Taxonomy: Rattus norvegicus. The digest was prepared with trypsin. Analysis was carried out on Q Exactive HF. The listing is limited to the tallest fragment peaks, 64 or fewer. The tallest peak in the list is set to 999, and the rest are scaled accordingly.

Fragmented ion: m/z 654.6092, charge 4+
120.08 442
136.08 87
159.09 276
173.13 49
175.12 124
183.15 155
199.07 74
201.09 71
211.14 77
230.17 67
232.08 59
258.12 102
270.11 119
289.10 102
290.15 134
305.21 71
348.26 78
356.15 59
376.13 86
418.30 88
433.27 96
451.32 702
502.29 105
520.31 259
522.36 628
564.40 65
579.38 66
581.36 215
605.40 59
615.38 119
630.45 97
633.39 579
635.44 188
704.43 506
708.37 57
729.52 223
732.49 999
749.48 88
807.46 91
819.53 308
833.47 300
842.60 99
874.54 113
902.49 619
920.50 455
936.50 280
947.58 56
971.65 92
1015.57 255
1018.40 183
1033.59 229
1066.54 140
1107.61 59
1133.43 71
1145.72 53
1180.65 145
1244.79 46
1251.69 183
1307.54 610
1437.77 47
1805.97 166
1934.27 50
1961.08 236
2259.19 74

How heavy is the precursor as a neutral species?
It comes to 2614.408 Da, via (m/z − 1.00728) × 4.

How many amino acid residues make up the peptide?
18 residues in total.

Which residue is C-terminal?
Lysine (K).

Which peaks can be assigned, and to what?
120.08: imm F, 159.09: imm W, 183.15: int(PL-CO), 201.09: int(AE), 211.14: int(PL), 232.08: int(AC[Carbamidomethyl]), 258.12: int(AW), 289.10: int(C[Carbamidomethyl]Q), 305.21: intact tag, 376.13: int(C[Carbamidomethyl]QS), 433.27: b1, 451.32: y1, 502.29: b2-H2O, 520.31: b2, 522.36: y2, 605.40: a3, 615.38: b3-H2O, 633.39: b3, 635.44: y3, 704.43: b4, 732.49: y4, 819.53: y5, 833.47: b5, 902.49: b6-H2O, 920.50: b6, 947.58: y6, 1015.57: b7-H2O, 1033.59: b7, 1107.61: y7, 1180.65: b8, 1251.69: b9, 1437.77: b10

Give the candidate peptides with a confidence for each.
[TMTpro]-QSLAESLFAWAC[Carbamidomethyl]QSPLAK[TMTpro]
Probability: 99%

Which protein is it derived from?
Nucleoporin 205 (Nup205, A0A8I5ZJ67), residues 267 to 284.

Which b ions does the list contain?
b1, b2, b3, b4, b5, b6, b7, b8, b9 and b10.